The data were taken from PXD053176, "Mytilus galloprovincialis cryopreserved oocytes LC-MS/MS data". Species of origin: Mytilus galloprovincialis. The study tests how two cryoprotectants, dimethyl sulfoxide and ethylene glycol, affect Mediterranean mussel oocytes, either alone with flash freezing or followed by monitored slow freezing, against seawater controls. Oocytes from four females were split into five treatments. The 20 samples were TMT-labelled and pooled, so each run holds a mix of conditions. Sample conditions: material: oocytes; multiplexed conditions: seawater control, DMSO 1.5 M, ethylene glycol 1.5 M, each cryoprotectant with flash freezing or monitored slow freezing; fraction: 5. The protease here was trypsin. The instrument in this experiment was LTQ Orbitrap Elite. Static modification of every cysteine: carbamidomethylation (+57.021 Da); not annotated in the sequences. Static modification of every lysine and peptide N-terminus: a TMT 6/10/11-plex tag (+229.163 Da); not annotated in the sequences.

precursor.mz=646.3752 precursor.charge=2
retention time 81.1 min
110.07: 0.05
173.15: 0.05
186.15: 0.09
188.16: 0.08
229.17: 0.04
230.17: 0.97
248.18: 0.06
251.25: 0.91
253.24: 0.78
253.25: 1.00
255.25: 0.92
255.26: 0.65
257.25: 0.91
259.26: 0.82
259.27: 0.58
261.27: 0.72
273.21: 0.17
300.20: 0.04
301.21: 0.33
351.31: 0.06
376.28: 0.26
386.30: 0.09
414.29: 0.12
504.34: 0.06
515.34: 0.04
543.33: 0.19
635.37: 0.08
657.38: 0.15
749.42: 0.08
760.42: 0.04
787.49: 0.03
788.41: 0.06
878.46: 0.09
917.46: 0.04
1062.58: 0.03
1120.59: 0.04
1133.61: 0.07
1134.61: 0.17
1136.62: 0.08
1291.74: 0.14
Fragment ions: 230.17 -> intact tag | 301.21 -> b1 | 376.28 -> y1 | 543.33 -> b3 | 273.21 -> a1 | 657.38 -> b4 | 1291.74 -> precursor | 414.29 -> b2 | 386.30 -> a2 | 878.46 -> y5 | 749.42 -> y4 | 635.37 -> y3 | 504.34 -> y2 | 788.41 -> b5 | 515.34 -> a3 | 760.42 -> a5
Interpretation: AIENMQK [99%]
Modified residues: only the fixed ones
Chemical formula: C50[13C]8H100N12[15N]2O16S
Monoisotopic mass: 1290.7372 Da
Error: -1.0 ppm
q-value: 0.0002